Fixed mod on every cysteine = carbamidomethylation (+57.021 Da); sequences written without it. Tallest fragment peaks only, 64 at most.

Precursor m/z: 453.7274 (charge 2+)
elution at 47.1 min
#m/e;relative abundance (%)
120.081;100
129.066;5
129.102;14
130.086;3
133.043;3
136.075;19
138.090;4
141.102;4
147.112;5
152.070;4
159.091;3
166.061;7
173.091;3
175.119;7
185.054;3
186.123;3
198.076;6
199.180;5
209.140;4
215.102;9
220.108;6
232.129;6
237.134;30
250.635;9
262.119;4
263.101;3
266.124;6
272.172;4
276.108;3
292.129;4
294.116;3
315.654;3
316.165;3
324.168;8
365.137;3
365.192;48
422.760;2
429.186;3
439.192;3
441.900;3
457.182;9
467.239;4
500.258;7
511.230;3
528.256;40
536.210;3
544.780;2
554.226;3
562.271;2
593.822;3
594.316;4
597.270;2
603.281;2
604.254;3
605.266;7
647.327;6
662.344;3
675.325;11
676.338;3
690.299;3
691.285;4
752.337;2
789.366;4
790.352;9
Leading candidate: VHQYFNV (prob. 90%)
Mods: none
Calculated monoisotopic mass: 905.4396 Da
Precursor error: +0.8 ppm
Backbone bonds with an ion: 5 of 6
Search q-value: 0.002
Specificity: one end was not made by the enzyme
Explained peaks: 232.129 is y2 +NV; 237.134 is b2 +VH; 365.192 is b3 +Q; 528.256 is b4 +Y; 675.325 is b5 +F; 789.366 is b6 +N; 215.102 is y2-NH3; 790.352 is y6-NH3; 511.230 is b4-NH3; 209.140 is a2; 500.258 is a4; 647.327 is a5; 262.119 is int(FN); 266.124 is int(HQ); 292.129 is int(QY); 429.186 is int(HQY); 120.081 is F immonium; 136.075 is Y immonium

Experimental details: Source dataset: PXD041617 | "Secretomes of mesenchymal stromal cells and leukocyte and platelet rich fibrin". Taxon: Homo sapiens. Recorded for this sample: material: L-PRF conditioned medium; extract: conditioned medium, 3 kDa ultrafiltration. For digestion, trypsin was used. Run on LTQ Orbitrap Elite, fragmented with HCD.